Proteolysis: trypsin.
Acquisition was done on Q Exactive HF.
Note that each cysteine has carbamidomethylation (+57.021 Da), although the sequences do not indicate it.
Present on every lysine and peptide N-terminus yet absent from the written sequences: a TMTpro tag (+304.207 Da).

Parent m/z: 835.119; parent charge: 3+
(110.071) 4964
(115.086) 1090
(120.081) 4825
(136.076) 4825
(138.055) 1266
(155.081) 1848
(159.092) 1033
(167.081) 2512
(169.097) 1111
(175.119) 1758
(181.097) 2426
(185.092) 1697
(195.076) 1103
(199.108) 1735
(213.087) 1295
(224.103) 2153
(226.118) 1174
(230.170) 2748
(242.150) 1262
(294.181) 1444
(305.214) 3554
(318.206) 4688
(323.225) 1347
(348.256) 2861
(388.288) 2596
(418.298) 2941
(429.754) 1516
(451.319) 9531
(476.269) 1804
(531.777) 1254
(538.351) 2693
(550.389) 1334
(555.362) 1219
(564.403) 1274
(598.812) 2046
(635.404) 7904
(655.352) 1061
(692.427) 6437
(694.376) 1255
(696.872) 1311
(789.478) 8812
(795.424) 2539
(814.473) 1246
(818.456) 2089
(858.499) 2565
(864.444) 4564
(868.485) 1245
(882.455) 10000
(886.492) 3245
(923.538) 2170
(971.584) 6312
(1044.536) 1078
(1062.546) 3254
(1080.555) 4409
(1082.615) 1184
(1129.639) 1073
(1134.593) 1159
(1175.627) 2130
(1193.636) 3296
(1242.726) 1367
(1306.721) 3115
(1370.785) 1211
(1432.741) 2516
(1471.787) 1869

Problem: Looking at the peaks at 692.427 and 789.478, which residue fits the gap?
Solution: The step is 97.051; proline (P) has residue mass 97.053 and matches it.

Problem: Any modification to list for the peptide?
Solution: Yes, it is modified: oxidation on M2 and phosphorylation on S12.

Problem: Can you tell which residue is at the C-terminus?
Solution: Lysine [K].

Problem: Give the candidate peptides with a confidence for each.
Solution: IM(+15.99)ETSPTLLQIS(+79.97)PGPSK [firm, 99%]

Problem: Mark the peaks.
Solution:
882.455 b_5
451.319 y_1
789.478 y_5
635.404 y_3
692.427 y_4
971.584 y_7-H3PO4
318.206 y_3++
864.444 b_5-H2O
1080.555 b_7
305.214 whole tag
1193.636 b_8
1062.546 b_7-H2O
1306.721 b_9
418.298 b_1
538.351 y_2
858.499 y_6-H3PO4
795.424 b_4
167.081 internal SP-H2O
181.097 internal PT-H2O
1175.627 b_8-H2O
818.456 b_5-CH4SO
155.081 internal PG
199.108 internal PT
185.092 internal SP
429.754 y_6-H3PO4++
1242.726 b_9-CH4SO
242.150 internal LQ
694.376 b_3
1370.785 b_10-CH4SO
1129.639 b_8-CH4SO

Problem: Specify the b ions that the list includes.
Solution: b1, b3, b4, b5, b7, b8 and b9.

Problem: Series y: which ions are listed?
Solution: y1, y2, y3, y4 and y5.

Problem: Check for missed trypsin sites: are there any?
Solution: No.

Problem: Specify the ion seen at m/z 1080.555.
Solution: m/z 1080.555 is assigned as b_7, that is, the first 7 residues (IMETSPT), charge 1+.